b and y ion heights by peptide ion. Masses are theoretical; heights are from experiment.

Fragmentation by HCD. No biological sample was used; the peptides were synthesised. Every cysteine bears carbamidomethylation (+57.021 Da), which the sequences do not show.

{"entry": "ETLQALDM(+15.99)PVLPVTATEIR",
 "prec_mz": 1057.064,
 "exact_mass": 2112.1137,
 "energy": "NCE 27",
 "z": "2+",
 "data": [[1195.704,100,"y11"],[886.499,89,"y8"],[1457.767,38,"y13"],[999.583,24,"y9"],[1342.740,21,"y12"],[543.277,19,"b5"],[918.424,18,"b8"],[1570.851,18,"y14"],[771.388,13,"b7"],[690.378,12,"y6"],[1641.888,12,"y15"],[656.361,9,"b6"],[472.240,8,"b4"],[1227.629,7,"b11"],[518.293,6,"y4"],[885.477,6,"y16++"],[1114.545,6,"b10"],[175.119,5,"y1"],[288.203,5,"y2"],[589.330,5,"y5"],[1098.652,5,"y10"],[231.098,3,"b2"],[344.182,3,"b3"],[417.246,3,"y3"],[598.356,3,"y11++"],[671.874,3,"y12++"],[789.446,3,"y7"],[821.448,3,"y15++"],[942.019,3,"y17++"],[1423.750,1,"b13"]]}

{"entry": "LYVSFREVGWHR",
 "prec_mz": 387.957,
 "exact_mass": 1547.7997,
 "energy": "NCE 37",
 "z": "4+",
 "data": [[587.299,100,"y9++"],[175.119,92,"y1"],[555.279,39,"y4"],[312.178,24,"y2"],[636.833,23,"y10++"],[654.347,21,"y5"],[783.390,20,"y6"],[543.783,14,"y8++"],[619.322,10,"b10++"],[498.257,9,"y3"],[470.249,5,"y7++"],[156.593,3,"y2++"]]}

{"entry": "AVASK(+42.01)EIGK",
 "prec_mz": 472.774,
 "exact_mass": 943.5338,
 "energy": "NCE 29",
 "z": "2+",
 "data": [[774.436,100,"y7"],[171.113,42,"b2"],[703.398,33,"y6"],[616.366,12,"y5"],[147.113,11,"y1"],[317.218,11,"y3"],[387.721,10,"y7++"],[204.134,9,"y2"],[446.261,8,"y4"],[242.150,5,"b3"],[329.182,3,"b4"],[352.203,2,"y6++"],[628.330,2,"b6"],[437.256,1,"y8++"]]}

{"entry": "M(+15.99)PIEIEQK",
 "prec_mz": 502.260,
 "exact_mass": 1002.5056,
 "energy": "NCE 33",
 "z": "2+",
 "data": [[646.341,100,"y5"],[856.477,84,"y7"],[759.425,79,"y6"],[428.742,66,"y7++"],[275.171,62,"y2"],[147.113,57,"y1"],[517.298,57,"y4"],[404.214,48,"y3"],[358.180,41,"b3"],[245.095,33,"b2"],[487.222,26,"b4"],[600.306,19,"b5"],[729.349,17,"b6"],[259.153,7,"y4++"]]}

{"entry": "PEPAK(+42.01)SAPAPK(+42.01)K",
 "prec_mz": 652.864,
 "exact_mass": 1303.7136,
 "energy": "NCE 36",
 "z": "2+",
 "data": [[414.271,100,"y3"],[582.361,47,"y5"],[227.103,26,"b2"],[539.816,26,"y10++"],[740.430,25,"y7"],[1078.625,20,"y10"],[653.398,14,"y6"],[317.218,13,"y2"],[910.536,12,"y8"],[981.573,10,"y9"],[147.113,8,"y1"],[485.308,6,"y4"],[565.298,4,"b5"],[324.155,3,"b3"],[395.193,3,"b4"],[723.367,3,"b7"],[455.771,2,"y8++"],[652.330,2,"b6"],[891.457,2,"b9"],[327.203,1,"y6++"]]}

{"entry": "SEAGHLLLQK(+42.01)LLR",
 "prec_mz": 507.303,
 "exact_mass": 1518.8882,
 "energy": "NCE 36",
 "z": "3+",
 "data": [[571.393,100,"y4"],[699.451,99,"y5"],[925.619,99,"y7"],[812.535,84,"y6"],[401.287,70,"y3"],[1038.703,63,"y8"],[595.283,50,"b6"],[175.119,48,"y1"],[217.082,47,"b2"],[708.367,47,"b7"],[288.203,39,"y2"],[482.199,34,"b5"],[821.452,17,"b8"],[588.385,16,"y9++"],[652.414,11,"y11++"],[949.510,8,"b9"],[286.200,6,"y4++"],[298.145,5,"b6++"],[616.896,3,"y10++"],[241.603,1,"b5++"],[288.119,1,"b3"],[406.771,1,"y6++"],[560.311,1,"b10++"],[716.935,1,"y12++"]]}

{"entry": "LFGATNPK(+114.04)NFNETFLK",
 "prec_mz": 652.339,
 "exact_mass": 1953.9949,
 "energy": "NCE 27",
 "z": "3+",
 "data": [[676.354,100,"y10++"],[847.928,87,"y14++"],[921.463,34,"y15++"],[1012.510,28,"y8"],[261.160,27,"b2"],[733.375,23,"y11++"],[1351.700,23,"y10"],[783.899,15,"y12++"],[898.467,14,"y7"],[751.398,12,"y6"],[318.181,9,"b3"],[819.418,8,"y13++"],[147.113,7,"y1"],[508.313,7,"y4"],[260.197,6,"y2"],[407.265,5,"y3"],[637.356,5,"y5"],[604.309,4,"b6"],[774.876,4,"b13++"],[389.218,3,"b4"],[1254.648,3,"y9"],[472.253,2,"b8++"],[627.828,2,"y9++"],[1465.743,2,"y11"],[319.181,1,"y5++"],[449.737,1,"y7++"],[1548.744,1,"b13"]]}

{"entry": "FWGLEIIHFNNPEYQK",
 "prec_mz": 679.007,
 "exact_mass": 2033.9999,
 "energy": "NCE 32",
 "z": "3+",
 "data": [[851.433,100,"y14++"],[1176.543,48,"y9"],[588.775,44,"y9++"],[334.155,40,"b2"],[1039.484,40,"y8"],[664.330,32,"y5"],[892.416,23,"y7"],[438.235,21,"y3"],[147.113,18,"y1"],[1289.627,17,"y10"],[944.954,16,"b15++"],[391.176,15,"b3"],[766.381,15,"y12++"],[944.473,15,"y15++"],[275.171,14,"y2"],[701.859,14,"y11++"],[645.317,12,"y10++"],[778.373,11,"y6"],[822.923,9,"y13++"],[1402.711,4,"y11"],[567.277,3,"y4"],[504.261,2,"b4"],[1531.754,2,"y12"],[332.669,1,"y5++"],[498.769,1,"b8++"],[633.303,1,"b5"]]}

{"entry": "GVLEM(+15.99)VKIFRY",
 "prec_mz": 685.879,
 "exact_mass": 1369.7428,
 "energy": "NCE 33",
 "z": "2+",
 "data": [[726.430,100,"y5"],[598.335,80,"y4"],[607.834,76,"y9++"],[825.498,74,"y6"],[485.251,48,"y3"],[1101.576,43,"y8"],[270.181,39,"b3"],[551.292,38,"y8++"],[972.534,37,"y7"],[486.770,34,"y7++"],[157.097,30,"b2"],[338.182,17,"y2"],[399.224,17,"b4"],[1214.660,17,"y9"],[595.342,12,"b10++"],[546.259,8,"b5"],[657.368,7,"y10++"],[645.328,6,"b6"],[886.507,6,"b8"],[517.291,5,"b9++"],[182.081,4,"y1"],[363.719,4,"y5++"],[413.253,2,"y6++"],[1033.575,2,"b9"]]}

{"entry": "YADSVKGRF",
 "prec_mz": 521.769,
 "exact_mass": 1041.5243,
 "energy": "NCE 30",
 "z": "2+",
 "data": [[808.431,100,"y7"],[440.238,94,"y8++"],[404.719,74,"y7++"],[507.304,60,"y4"],[235.108,46,"b2"],[693.404,42,"y6"],[379.209,37,"y3"],[347.206,32,"y6++"],[879.468,28,"y8"],[606.372,26,"y5"],[350.135,21,"b3"],[439.230,16,"b8++"],[437.167,12,"b4"],[166.086,4,"y1"],[322.187,3,"y2"]]}